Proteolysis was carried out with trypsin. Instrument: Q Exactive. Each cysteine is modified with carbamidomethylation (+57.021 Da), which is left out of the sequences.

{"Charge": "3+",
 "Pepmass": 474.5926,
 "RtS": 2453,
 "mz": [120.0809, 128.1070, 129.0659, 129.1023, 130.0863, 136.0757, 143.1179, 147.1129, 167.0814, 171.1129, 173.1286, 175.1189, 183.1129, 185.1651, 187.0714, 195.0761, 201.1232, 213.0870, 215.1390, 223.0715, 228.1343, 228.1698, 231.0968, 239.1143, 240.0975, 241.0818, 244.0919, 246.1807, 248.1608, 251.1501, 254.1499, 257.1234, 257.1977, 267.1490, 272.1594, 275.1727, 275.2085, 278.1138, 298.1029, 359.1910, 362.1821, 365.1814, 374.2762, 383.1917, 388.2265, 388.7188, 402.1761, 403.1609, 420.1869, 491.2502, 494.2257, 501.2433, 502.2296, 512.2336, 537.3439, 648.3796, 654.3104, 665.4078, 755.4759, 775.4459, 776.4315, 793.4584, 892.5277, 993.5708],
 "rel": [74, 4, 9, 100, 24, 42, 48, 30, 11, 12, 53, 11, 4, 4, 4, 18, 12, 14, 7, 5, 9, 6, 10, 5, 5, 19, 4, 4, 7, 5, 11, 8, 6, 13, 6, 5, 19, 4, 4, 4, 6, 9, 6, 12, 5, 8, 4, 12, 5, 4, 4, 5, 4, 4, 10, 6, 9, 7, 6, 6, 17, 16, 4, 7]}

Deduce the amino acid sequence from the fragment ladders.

The neutral mass of the precursor (m/z 474.5926, 3+) is 1420.756 Da.

The y ladder begins at 19.018 (water plus a proton) and is read from the C-terminus:
y1 147.1129: +128.0951 = K
y2 275.2085: +128.0956 = K
y3 374.2762: +99.0677 = V
y4 537.3439: +163.0677 = Y
y5 665.4078: +128.0639 = Q
y6 793.4584: +128.0506 = Q
y7 892.5277: +99.0693 = V
y8 993.5708: +101.0431 = T
Beyond the last y ion, up to the whole peptide (MH+): 428.19 = a gap of unknown composition

Result: <gap 428.19>TVQQYVKK, incomplete where a mass is shown.

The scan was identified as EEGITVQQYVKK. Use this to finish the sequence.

EEGI accounts for the 428.19 gap (calc. 428.191).
The peptide's calculated mass is 1420.756 Da.

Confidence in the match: 99%
Peak assignments: {"y1-H2O": 129.1023, "y1-NH3": 130.0863, "immonium Y": 136.0757, "y1": 147.1129, "a2": 231.0968, "b2-H2O": 241.0818, "int(GIT-H2O)": 254.1499, "y2-H2O": 257.1977, "int(GIT)": 272.1594, "y2": 275.2085, "b3-H2O": 298.1029, "y3": 374.2762, "y6-NH3^2": 388.7188, "int(QQY)": 420.1869, "b5-H2O": 512.2336, "y4": 537.3439, "y5-NH3": 648.3796, "y5": 665.4078, "y6-NH3": 776.4315, "y6": 793.4584, "y7": 892.5277, "y8": 993.5708}